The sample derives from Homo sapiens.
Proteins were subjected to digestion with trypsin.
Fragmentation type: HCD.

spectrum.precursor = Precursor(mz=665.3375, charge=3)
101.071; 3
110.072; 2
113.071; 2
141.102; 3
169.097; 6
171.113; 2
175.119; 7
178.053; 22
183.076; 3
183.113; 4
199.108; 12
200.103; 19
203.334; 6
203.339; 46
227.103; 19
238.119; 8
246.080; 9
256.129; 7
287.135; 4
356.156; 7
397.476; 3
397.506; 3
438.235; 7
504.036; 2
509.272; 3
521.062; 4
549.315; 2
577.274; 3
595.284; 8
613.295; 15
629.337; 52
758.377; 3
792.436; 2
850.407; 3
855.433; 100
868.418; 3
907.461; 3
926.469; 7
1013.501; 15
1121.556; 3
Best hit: AQSSPAAPASLSAPEPASQAR
How sure: confident, 99%
Modified residues: none; Elemental formula: C83H136N26O31; Calculated mass: 1992.9865 Da; Mass error: +2.1 ppm; Bonds covered: 10 of 20
Marked peaks:
175.119,y1
629.337,y6
758.377,y7
855.433,y8
926.469,y9
1013.501,y10
200.103,b2
287.135,b3
613.295,b7
868.418,b10
183.076,b2-NH3
356.156,b4-H2O
595.284,b7-H2O
850.407,b10-H2O
1121.556,b13-H2O
141.102,internal PA-CO
169.097,internal PA
199.108,internal PE-CO
227.103,internal PE
238.119,internal SPA-H2O
256.129,internal SPA
101.071,Q immonium